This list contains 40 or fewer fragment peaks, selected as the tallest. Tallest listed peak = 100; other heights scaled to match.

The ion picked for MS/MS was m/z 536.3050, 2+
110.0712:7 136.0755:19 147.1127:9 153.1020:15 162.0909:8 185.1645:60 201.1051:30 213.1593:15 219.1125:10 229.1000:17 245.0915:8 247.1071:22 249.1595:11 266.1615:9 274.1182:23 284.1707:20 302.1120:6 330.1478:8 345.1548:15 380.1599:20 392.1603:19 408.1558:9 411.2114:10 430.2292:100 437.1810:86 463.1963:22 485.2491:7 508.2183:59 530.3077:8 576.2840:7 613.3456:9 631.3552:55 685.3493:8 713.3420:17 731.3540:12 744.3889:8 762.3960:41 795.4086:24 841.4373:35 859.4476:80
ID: LVPMTVFHK (prob. 0.99)
PTMs: none | Chemical formula: C51H82N12O11S | Theoretical neutral mass: 1070.5947 Da | Error: +0.7 ppm | Explained intensity: 57% | Backbone bonds with an ion: 6 of 8 | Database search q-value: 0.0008 | Observed mass: 1070.595 Da
Identified fragments: 110.0712 is imm. H; 147.1127 is y1; 185.1645 is a2; 201.1051 is internal PM-CO; 213.1593 is b2; 229.1000 is internal PM; 266.1615 is y2-H2O; 284.1707 is y2; 330.1478 is internal PMT; 430.2292 is y7++; 485.2491 is internal TVFH; 530.3077 is y4; 576.2840 is internal PMTVF; 613.3456 is y5-H2O; 631.3552 is y5; 713.3420 is internal PMTVFH; 744.3889 is y6-H2O; 762.3960 is y6; 841.4373 is y7-H2O; 859.4476 is y7

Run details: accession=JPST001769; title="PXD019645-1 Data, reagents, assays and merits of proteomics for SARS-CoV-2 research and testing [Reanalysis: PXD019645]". The proteins were cleaved with trypsin. Acquired on Orbitrap Fusion Lumos.